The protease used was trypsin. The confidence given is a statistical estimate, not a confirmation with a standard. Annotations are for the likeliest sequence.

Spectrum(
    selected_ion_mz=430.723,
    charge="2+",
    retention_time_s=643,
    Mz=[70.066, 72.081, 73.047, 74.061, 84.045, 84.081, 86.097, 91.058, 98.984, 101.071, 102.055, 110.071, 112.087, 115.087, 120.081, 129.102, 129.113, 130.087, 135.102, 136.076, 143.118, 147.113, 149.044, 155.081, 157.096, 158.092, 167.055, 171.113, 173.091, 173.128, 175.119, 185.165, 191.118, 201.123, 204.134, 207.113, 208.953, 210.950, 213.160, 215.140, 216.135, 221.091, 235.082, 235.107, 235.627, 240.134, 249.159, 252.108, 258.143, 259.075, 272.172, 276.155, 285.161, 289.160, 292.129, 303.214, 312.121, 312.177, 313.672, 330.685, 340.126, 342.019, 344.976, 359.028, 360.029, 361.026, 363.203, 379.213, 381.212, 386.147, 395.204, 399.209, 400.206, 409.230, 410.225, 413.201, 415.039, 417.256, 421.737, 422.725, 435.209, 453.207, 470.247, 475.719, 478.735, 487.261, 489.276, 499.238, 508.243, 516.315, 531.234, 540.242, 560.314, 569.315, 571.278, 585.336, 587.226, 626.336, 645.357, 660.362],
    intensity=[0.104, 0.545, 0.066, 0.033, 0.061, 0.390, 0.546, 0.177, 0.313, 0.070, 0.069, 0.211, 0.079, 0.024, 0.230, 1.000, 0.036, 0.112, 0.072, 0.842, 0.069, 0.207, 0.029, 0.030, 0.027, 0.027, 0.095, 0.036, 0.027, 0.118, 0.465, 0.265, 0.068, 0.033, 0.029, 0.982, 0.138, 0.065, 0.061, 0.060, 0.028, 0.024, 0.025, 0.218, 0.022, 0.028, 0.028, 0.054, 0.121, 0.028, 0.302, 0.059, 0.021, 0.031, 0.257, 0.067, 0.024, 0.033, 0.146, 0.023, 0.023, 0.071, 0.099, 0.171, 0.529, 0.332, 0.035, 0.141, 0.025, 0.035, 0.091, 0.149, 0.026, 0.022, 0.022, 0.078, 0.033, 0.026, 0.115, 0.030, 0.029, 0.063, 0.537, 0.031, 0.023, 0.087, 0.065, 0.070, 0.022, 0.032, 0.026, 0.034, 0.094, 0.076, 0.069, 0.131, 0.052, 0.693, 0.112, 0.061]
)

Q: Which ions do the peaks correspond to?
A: y1 at 175.119, y2 at 312.177, y3 at 399.209, y4 at 470.247, y4²⁺ at 235.627, y5 at 569.315, y5²⁺ at 285.161, y6 at 626.336, y6²⁺ at 313.672, y7²⁺ at 395.204, b2 at 235.107, b3 at 292.129, y1-NH3 at 158.092, y5-H2O²⁺ at 276.155, a2 at 207.113, internal VAS-H2O at 240.134, internal VAS at 258.143, immonium V at 72.081, immonium H at 110.071, immonium R-NH3 at 112.087, immonium R at 129.113, immonium Y at 136.076

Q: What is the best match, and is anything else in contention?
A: AYGVASHR
Chance of being right: 99%
Also possible: none

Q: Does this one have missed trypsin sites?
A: No site was missed.

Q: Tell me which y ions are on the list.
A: y1, y2, y3, y4, y5, y6 and y7.